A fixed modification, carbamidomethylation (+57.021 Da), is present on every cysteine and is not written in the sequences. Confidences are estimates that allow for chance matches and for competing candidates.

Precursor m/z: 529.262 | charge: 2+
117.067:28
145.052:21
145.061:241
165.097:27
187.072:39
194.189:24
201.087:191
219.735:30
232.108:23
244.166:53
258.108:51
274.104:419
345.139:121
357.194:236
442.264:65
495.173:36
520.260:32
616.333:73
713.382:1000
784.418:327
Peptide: SGEAPSSPTPK
Assignment confidence: 99%
Modifications: none; Formula: C44H72N12O18; Intensity explained: 95%; Cleavages seen: 6 of 10; Protein: DNA ligase 3 (LIG3, P49916); Protein positions: 236-246; Observed mass: 1056.509 Da
What each peak is:
y2 244.17
y4 442.26
y6 616.33
y7 713.38
y7 2+ 357.19
y8 784.42
b2 145.06
b3 274.10
b4 345.14
a2 117.07
precursor-H2O 2+ 520.26
int. GE 187.07
int. EA 201.09
int. GEA 258.11

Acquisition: Source organism: Homo sapiens. Fragmentation: HCD.